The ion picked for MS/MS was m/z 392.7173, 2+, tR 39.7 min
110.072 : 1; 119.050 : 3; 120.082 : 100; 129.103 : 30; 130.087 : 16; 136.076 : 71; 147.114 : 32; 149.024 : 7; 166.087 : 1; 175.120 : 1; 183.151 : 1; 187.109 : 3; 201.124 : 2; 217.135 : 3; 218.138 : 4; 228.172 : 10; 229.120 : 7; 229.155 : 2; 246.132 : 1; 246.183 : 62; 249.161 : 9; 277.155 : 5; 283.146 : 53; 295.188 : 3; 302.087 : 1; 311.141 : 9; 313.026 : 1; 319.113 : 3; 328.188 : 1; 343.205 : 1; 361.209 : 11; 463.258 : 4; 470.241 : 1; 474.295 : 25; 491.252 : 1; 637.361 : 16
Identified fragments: 120.082 imm(F); 129.103 y1-H2O; 130.087 y1-NH3; 136.076 imm(Y); 147.114 y1; 201.124 LD-CO internal; 228.172 y2-H2O; 229.120 LD internal; 229.155 y2-NH3; 246.183 y2; 249.161 YL-CO internal; 277.155 YL internal; 283.146 a2; 311.141 b2; 328.188 LDV internal; 361.209 y3; 474.295 y4; 491.252 YLDV internal; 637.361 y5
Peptide candidates: {"FYLDVK": "95%"}
Modifications: none | Formula: C39H57N7O10 | Precursor error: +4.3 ppm

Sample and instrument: Organism(s): Homo sapiens. Proteolysis was carried out with trypsin. MS2 fragmentation method: HCD.